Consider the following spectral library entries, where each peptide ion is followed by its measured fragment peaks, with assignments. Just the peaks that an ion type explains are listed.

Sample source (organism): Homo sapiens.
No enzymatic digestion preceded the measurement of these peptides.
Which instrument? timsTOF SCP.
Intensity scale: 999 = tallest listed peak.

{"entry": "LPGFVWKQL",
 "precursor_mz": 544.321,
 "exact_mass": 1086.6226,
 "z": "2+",
 "peaks": [[388.261, 15, "y3+"], [401.224, 30, "internal PGFV"], [470.266, 15, "b8-NH3++"], [478.778, 27, "b8++"], [486.306, 12, "a5+"], [514.304, 12, "b5+"], [535.320, 10, "precursor-H2O++"], [574.337, 66, "y4+"], [673.402, 33, "y5+"], [700.385, 12, "b6+"], [715.404, 18, "internal PGFVWK"], [820.476, 16, "y6+"], [828.480, 41, "b7+"], [877.491, 40, "y7+"], [957.539, 67, "y8-NH3+"], [974.555, 409, "y8+"], [1087.635, 999, "precursor+"]]}
Confidence in the match: secure

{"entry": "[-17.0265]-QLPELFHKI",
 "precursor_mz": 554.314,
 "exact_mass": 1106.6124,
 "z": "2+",
 "peaks": [[397.253, 26, "y3+"], [451.223, 17, "b4+"], [544.327, 44, "y4+"], [546.305, 19, "b5-H2O+"], [564.306, 16, "b5+"], [657.398, 12, "y5+"], [786.461, 15, "y6+"], [848.432, 21, "b7+"], [865.506, 11, "y7-H2O+"], [883.504, 158, "y7+"], [1107.619, 999, "precursor+"]]}
Confidence in the match: secure